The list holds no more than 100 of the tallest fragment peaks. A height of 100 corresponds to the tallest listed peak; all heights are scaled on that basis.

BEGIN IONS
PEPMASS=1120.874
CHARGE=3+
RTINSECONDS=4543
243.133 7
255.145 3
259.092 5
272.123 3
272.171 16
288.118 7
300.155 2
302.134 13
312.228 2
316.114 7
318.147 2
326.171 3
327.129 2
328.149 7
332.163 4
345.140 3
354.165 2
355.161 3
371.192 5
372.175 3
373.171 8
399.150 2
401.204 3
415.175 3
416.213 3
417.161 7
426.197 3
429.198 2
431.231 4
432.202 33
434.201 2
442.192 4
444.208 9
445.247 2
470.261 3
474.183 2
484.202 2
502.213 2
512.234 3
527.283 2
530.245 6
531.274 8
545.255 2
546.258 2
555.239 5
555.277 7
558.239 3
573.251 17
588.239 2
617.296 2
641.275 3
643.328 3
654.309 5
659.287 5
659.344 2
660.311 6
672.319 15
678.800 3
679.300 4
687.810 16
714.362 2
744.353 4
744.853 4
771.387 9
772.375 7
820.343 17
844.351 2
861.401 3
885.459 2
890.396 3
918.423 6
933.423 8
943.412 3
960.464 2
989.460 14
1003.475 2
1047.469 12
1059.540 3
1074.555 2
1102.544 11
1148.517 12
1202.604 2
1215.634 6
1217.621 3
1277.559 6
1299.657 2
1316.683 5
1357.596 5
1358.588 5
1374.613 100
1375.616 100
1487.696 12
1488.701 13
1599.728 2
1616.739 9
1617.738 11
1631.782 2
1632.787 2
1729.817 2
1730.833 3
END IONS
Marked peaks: 243.133 is int. EI | 255.145 is y2-NH3+ | 259.092 is int. EE | 272.123 is int. AAE | 272.171 is y2+ | 288.118 is int. TGE | 300.155 is int. AEV | 302.134 is b3+ | 316.114 is int. GEE | 318.147 is int. VM(ox)A | 327.129 is int. ETN-H2O | 328.149 is int. PET | 332.163 is int. M(ox)AL | 345.140 is int. ETN | 354.165 is int. EEI-H2O | 355.161 is b4-H2O+ | 371.192 is int. VAAE | 372.175 is int. EEI | 373.171 is b4+ | 401.204 is int. LTGE | 415.175 is y3-NH3+ | 416.213 is a5+ | 417.161 is int. TGEE | 426.197 is b5-H2O+ | 429.198 is int. GEEI | 431.231 is int. VM(ox)AL | 432.202 is y3+ | 442.192 is int. PETN | 444.208 is b5+ | 445.247 is int. M(ox)ALL | 531.274 is y4+ | 545.255 is a6+ | 555.239 is b6-H2O+ | 555.277 is int. PETNL | 573.251 is b6+ | 654.309 is b7-H2O+ | 660.311 is y5+ | 672.319 is b7+ | 678.800 is y11-H2O++ | 679.300 is y11-NH3++ | 687.810 is y11++ | 744.353 is y12++ | 744.853 is y12++ 13C | 771.387 is b8+ | 820.343 is y6+ | 918.423 is b9+ | 933.423 is y7+ | 989.460 is b10+ | 1047.469 is y8+ | 1074.555 is a11+ | 1102.544 is b11+ | 1148.517 is y9+ | 1215.634 is b12+ | 1277.559 is y10+ | 1316.683 is b13+ | 1357.596 is y11-NH3+ | 1358.588 is y11-NH3+ 13C | 1374.613 is y11+ | 1375.616 is y11+ 13C | 1487.696 is y12+ | 1488.701 is y12+ 13C | 1616.739 is y13+ | 1617.738 is y13+ 13C | 1631.782 is b16+ | 1632.787 is b16+ 13C | 1729.817 is y14+ | 1730.833 is y14+ 13C
Top candidate: SDVAAEVVM(ox)ALLTGEEIELPETNLC(cam)EVC(cam)PR
Certainty: 99%
Alternatives: none close
PTMs: oxidation on M9, carbamidomethylation on C25 and carbamidomethylation on C28
Formula: C141H234N36O52S3
Theoretical neutral mass: 3359.5935 Da
Cleavages seen: 24 of 29
Measured neutral mass: 3359.600 Da
Order not shown by the fragments: S1-V3, G14-E16, P29-R30

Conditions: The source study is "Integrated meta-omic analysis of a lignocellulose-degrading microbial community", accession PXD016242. Digestion of the proteins employed trypsin. Fragmentation was carried out by HCD, with Q Exactive as the instrument.